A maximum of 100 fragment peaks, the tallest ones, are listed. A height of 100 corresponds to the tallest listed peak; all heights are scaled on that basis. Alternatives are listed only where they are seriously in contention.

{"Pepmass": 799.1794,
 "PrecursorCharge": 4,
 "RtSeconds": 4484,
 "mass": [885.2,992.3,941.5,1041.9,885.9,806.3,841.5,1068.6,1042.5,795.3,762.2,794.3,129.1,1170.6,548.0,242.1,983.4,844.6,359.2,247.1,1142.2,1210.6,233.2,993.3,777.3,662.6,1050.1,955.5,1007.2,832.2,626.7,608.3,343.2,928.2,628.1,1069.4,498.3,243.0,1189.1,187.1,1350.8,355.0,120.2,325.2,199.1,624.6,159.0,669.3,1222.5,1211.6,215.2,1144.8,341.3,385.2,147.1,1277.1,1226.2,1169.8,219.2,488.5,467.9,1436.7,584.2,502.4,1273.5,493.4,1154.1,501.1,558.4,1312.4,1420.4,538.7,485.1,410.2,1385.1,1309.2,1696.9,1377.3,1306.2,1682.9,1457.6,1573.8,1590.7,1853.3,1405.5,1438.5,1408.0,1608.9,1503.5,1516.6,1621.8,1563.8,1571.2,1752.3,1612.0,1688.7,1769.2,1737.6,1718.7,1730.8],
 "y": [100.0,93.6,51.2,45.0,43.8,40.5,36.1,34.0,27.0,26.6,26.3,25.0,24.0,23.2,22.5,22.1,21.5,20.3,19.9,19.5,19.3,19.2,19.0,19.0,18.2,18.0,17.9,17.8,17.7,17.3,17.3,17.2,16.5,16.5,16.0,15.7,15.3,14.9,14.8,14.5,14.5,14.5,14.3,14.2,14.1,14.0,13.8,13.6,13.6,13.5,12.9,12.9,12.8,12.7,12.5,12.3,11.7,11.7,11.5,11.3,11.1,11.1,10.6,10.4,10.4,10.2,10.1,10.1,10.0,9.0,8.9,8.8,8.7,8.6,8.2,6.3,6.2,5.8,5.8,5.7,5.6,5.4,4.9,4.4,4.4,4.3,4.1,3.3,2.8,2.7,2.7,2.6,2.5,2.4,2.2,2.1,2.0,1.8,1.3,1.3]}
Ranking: {"[Gln->pyro-Glu]-QDGSLSSRAATDLLLAWNPICLGLVEGIIGK": "low, 45%", "anything else": "low, 55%"}
What each peak is: 129.1 (y1-H2O), 147.1 (y1), 159.0 (Imm-W), 187.1 (y2-NH3), 199.1 (a2), 343.2 (a4), 806.3 (y15^2+), 841.5 (y16^2+), 885.2 (b17^2+), 885.9 (y9), 941.5 (b18^2+ or y27^3+), 955.5 (y18^2+), 1068.6 (y20^2+), 1312.4 (y25^2+), 1408.0 (y14-H2O), 1612.0 (y15), 1682.9 (y16)

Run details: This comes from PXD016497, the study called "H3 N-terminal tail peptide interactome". Origin (species): Xenopus laevis. Sample details: material: egg extract; extract: biotinylated H3.3 N-terminal tail peptide pull-down, streptavidin beads. The enzyme used for digestion was trypsin. The mass spectrometer used was Orbitrap Fusion, with HCD as the fragmentation method. Low-resolution MS/MS; allow 0.5 m/z on fragment masses.